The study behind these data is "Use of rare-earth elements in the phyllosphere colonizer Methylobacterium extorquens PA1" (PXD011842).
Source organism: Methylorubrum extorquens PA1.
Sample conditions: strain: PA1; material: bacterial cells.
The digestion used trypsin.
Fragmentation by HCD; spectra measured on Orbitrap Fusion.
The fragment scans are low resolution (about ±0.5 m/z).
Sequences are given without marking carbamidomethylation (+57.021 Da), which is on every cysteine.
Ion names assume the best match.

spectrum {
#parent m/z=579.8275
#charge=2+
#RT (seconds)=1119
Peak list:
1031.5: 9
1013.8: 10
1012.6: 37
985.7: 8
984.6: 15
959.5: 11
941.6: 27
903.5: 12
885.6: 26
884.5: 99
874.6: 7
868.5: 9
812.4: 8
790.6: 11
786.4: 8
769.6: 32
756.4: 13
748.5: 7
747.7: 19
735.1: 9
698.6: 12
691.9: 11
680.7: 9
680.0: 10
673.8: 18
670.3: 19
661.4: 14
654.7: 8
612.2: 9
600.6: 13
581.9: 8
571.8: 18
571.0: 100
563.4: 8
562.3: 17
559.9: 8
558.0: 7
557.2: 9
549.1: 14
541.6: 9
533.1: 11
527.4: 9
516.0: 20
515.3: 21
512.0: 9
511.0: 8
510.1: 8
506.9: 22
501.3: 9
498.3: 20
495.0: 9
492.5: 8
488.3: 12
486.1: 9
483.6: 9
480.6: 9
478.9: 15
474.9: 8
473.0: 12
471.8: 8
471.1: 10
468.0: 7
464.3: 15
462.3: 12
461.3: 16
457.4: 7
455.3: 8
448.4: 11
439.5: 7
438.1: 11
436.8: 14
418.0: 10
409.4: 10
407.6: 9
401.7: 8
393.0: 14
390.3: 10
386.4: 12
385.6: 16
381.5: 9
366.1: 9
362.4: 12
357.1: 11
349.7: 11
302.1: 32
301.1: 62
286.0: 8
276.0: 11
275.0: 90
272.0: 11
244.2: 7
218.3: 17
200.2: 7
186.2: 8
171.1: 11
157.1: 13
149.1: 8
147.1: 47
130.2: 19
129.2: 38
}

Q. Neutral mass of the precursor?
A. 1157.640 Da, where the mass equals 2 times (m/z − 1.00728).

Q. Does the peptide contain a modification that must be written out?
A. No modification to report.

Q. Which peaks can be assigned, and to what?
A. 129.2 (a1), 147.1 (y1), 200.2 (y2-H2O), 218.3 (y2), 275.0 (y3), 390.3 (y4), 461.3 (y5), 498.3 (b4), 571.0 (p-H2O++), 661.4 (y7), 698.6 (b6), 769.6 (b7), 884.5 (b8), 885.6 (b8 M+1), 903.5 (y9), 941.6 (b9), 1012.6 (b10)

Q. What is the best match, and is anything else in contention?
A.
#1 RVIETVADGAK, probability 0.99